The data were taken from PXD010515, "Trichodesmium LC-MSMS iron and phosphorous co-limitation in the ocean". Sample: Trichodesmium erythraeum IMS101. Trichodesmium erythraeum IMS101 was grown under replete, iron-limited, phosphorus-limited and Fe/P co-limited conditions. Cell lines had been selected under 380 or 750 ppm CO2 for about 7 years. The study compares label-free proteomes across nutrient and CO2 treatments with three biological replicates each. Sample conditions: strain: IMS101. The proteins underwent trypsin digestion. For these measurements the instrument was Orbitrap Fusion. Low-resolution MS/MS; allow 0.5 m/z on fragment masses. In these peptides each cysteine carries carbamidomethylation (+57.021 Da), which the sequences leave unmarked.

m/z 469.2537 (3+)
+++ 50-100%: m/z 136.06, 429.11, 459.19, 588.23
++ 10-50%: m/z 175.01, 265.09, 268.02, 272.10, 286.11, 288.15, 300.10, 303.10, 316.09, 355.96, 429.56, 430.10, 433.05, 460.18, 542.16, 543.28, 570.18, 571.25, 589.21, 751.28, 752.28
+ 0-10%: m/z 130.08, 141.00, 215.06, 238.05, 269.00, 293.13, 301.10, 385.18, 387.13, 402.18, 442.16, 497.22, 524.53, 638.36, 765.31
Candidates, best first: {"IWELIYEGVQR": "99%"}
Monoisotopic mass: 1404.7402 Da
Mass error: -0.6 ppm
Share of listed intensity explained: 71%
Backbone bonds with an ion: 9 of 10
From protein: AMP-dependent synthetase and ligase (Tery_1829, Q114I9)
Position in protein: 303-313
Organism: Trichodesmium erythraeum
Measured neutral mass: 1404.739 Da
Ion assignments:
immonium Y: 136.06
y1: 175.01
b3²⁺: 215.06
a2: 272.10
b2: 300.10
y2: 303.10
y3-NH3: 385.18
y3: 402.18
b3: 429.11
y7²⁺: 433.05
y4-NH3: 442.16
y4: 459.19
y4+i: 460.18
b4: 542.16
y5-H2O: 570.18
y5: 588.23
y5+i: 589.21
y6: 751.28
y6+i: 752.28